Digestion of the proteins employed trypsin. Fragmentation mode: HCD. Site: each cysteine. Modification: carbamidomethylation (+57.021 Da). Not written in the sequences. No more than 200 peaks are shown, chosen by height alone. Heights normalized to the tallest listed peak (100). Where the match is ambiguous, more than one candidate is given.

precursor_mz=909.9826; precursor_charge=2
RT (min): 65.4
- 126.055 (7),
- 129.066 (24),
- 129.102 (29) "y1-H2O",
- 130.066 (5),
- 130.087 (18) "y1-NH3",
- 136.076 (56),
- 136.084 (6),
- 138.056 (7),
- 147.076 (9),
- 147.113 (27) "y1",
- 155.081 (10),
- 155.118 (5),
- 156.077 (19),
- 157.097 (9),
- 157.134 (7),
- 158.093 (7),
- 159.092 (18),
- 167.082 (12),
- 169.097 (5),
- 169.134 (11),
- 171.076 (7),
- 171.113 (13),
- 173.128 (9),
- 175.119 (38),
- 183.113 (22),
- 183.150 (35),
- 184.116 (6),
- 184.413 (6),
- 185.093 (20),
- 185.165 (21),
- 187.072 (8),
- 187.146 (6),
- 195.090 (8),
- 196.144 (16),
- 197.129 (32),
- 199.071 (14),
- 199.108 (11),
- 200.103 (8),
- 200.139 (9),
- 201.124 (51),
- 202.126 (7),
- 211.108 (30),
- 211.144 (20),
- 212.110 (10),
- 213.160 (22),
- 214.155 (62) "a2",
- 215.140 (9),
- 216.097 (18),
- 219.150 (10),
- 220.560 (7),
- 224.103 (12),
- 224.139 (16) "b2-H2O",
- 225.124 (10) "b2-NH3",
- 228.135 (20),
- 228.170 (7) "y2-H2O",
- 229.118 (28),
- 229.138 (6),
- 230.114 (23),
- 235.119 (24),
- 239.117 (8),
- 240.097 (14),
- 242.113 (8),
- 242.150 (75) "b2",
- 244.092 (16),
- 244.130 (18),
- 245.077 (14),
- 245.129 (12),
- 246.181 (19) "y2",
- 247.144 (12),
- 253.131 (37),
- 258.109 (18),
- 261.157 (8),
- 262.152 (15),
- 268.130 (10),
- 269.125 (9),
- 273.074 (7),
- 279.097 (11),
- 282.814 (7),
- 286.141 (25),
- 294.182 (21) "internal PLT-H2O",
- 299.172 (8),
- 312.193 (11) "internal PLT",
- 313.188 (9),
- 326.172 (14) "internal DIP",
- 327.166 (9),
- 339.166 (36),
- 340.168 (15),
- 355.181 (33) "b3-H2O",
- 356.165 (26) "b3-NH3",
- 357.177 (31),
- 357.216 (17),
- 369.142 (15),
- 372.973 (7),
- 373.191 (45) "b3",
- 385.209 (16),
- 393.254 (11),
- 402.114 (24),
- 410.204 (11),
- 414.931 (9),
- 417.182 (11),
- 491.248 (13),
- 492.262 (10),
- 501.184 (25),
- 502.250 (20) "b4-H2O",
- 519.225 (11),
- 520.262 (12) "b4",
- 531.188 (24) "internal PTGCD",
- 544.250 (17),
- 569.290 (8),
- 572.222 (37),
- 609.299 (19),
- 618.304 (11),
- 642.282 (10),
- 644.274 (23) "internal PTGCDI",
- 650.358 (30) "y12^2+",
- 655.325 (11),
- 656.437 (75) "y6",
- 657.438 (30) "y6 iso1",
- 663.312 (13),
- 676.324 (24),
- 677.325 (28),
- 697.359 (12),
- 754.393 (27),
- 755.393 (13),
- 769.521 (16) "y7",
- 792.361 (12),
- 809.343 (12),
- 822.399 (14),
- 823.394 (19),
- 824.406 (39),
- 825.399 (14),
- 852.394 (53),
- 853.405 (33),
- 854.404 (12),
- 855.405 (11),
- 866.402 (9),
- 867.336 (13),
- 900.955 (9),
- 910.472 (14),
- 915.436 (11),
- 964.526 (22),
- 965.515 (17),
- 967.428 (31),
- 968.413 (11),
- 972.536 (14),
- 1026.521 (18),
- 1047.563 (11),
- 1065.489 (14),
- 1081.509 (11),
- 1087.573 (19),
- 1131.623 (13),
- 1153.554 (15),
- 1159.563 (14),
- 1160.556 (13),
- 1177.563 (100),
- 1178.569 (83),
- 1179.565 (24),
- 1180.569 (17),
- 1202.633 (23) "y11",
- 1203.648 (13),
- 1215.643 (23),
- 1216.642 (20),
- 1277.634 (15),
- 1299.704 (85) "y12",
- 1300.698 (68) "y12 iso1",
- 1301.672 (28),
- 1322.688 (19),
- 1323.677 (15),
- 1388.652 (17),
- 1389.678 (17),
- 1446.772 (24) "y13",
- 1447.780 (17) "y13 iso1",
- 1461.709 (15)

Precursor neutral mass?
It is 1817.951 Da, since (m/z − 1.00728) × 2 gives that value.

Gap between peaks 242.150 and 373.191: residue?
Gap 131.041: methionine (M), residue mass 131.040.

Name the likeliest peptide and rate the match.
{"QIMFPTGCDIPLTVVK": "99%"}

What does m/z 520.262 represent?
It is b4 at m/z 520.262: the first 4 residues (QIMF), charge 1+.

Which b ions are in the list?
b2, b3 and b4.

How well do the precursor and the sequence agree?
Calculated m/z: 909.9783; error: +4.8 ppm.